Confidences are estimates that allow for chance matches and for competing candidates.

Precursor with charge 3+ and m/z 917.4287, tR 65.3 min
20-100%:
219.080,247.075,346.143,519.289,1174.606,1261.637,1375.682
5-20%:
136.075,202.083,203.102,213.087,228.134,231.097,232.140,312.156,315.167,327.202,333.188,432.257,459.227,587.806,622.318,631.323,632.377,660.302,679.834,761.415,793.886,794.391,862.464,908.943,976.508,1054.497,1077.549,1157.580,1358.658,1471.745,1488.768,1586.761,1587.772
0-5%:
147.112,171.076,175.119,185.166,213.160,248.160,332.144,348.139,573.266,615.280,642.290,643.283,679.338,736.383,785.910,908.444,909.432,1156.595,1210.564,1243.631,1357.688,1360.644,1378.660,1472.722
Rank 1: TETPDVYQTQPGATHTYYWYVTK with an M+1 precursor
Match confidence: very low, 35%
Other candidates: TETPDVYQ(deam)TQPGATHTYYWYVTK [very low, 25%]; TETPDVYQTQ(deam)PGATHTYYWYVTK [very low, 10%]
Observed mass: 2749.264 Da (M+1 peak)
Labelled peaks for the leading candidate: b2 at 231.097; b2-H2O at 213.087; y13^2+i at 794.391; y13+i at 1587.772; y13 at 1586.761; a2 at 203.102; y13^2 at 793.886; imm(Y) at 136.075; y15^2+i at 908.943; y2 at 248.160; y15^2 at 908.444; y5-NH3 at 679.338; b3 at 332.144; y1 at 147.112

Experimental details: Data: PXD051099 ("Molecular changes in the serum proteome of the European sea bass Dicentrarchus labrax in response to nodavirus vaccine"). The biological source of the sample is Dicentrarchus labrax. Proteins were cut into peptides with trypsin. Mass spectrometer: Orbitrap Exploris 480.